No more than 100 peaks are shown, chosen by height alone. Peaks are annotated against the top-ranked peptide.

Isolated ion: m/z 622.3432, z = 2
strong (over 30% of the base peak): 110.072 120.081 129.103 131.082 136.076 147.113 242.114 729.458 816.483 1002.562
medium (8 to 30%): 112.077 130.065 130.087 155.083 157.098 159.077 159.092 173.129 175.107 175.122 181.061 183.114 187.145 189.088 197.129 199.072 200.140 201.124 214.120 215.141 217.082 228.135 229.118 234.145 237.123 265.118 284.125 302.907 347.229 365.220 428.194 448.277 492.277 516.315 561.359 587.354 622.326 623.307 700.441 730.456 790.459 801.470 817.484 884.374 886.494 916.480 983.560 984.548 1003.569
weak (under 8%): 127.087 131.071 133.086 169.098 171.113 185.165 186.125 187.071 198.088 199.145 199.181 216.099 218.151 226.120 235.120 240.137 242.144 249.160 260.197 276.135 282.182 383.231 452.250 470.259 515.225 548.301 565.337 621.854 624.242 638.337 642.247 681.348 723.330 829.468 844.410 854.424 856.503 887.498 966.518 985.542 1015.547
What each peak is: y1 +K 147.113, y2 +S 234.145, y3 +I 347.229, y4 +T 448.277, y5 +L 561.359, y7 +PA 729.458, y8 +S 816.483, y9 +W 1002.562, b2 +(+26.02)-SQ 242.114, b3 +W 428.194, b4 +S 515.225, y1-H2O 129.103, y1-NH3 130.087, y9-H2O 984.548, a2 214.120, internal PAL 282.182, internal PALT 383.231, immonium W 159.092, y7 isotope 730.456, y8 isotope 817.484, y9 isotope 1003.569
Best candidate: (+26.02)-SQWSPALTISK (85%)
PTMs: an acetaldehyde adduct on the N-terminus | Calculated mass: 1242.6608 Da | Precursor error: +8.8 ppm | Share of listed intensity explained: 37% | Bonds covered: 8 of 10 | Precursor neutral mass: 1242.672 Da | Order not fixed by the main ion series: S1-Q2, P5-A6

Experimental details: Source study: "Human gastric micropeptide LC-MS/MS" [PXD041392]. Sample from Homo sapiens. The protein sample was treated with trypsin for digestion. Instrument: Orbitrap Fusion Lumos, HCD.